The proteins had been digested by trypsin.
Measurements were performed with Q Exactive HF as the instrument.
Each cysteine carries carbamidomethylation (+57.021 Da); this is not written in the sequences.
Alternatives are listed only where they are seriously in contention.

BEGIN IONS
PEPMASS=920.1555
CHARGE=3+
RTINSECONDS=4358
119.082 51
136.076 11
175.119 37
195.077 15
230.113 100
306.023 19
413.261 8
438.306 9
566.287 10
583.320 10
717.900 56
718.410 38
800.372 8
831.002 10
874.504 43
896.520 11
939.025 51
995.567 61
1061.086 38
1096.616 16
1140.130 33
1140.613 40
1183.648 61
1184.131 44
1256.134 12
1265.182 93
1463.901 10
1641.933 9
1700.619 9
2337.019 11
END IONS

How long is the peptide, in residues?
Peptide length = 25 residues.

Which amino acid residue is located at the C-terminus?
Arginine, i.e. R.

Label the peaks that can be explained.
ion	m/z
y1	175.119
y5	583.320
y8	896.520
y13²⁺	717.900
y15²⁺	831.002
y16²⁺	874.504
y17²⁺	939.025
y18²⁺	995.567
y19²⁺	1061.086
y20²⁺	1096.616
y21²⁺	1140.130
y22²⁺	1183.648
y23²⁺	1265.182
b2	230.113
y5-NH3	566.287
Y immonium	136.076

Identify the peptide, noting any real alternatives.
TQYSSAMLESLLPGIRDLSLPPVDR (prob. 0.99)

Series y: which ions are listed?
y1, y5, y8, y13, y15, y16, y17, y18, y19, y20, y21, y22 and y23.

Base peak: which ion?
For m/z 230.113, the assignment is b2: the first 2 residues (TQ), charge 1+.

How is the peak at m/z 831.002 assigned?
m/z 831.002 is y15²⁺: the last 15 residues (LLPGIRDLSLPPVDR), charge 2+.